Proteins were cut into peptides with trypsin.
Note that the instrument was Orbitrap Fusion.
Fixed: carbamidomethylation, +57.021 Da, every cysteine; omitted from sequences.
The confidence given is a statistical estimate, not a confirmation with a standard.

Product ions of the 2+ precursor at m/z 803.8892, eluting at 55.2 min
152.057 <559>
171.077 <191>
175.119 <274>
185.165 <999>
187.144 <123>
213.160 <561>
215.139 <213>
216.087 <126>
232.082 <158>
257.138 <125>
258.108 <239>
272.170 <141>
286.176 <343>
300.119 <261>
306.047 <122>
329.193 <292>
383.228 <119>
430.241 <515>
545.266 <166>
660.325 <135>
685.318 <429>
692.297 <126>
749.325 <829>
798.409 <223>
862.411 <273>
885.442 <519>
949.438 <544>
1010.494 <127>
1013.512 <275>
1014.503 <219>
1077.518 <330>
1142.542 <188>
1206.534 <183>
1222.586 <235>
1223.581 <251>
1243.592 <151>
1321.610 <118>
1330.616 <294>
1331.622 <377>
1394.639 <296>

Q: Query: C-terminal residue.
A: Arginine (R)

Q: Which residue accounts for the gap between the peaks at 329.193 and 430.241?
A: Spacing 101.048 -> threonine (T), residue mass 101.048.

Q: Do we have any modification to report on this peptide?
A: Yes, this peptide has oxidation on M10.

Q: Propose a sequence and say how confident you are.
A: LVSTEQSLGM(ox)DTGPR
Confidence: 99%
Next best: n/a

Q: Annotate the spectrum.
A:
175.12	y1
185.17	a2
213.16	b2
258.11	EQ internal
272.17	y2
329.19	y3
383.23	b4-H2O
430.24	y4
545.27	y5
692.30	y6
749.33	y7
798.41	y8-CH4SO
862.41	y8
885.44	y9-CH4SO
949.44	y9
1077.52	y10
1142.54	y11-CH4SO
1206.53	y11
1243.59	y12-CH4SO
1330.62	y13-CH4SO
1331.62	y13-CH4SO+i
1394.64	y13

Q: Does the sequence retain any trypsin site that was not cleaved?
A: None.

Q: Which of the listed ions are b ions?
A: b2.

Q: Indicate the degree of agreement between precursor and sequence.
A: Calculated m/z 803.8907 implies an error of -1.9 ppm.

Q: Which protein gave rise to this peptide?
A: Cytoplasmic protein (SPO3566, Q5LMJ7, Ruegeria pomeroyi), residues 189 to 203.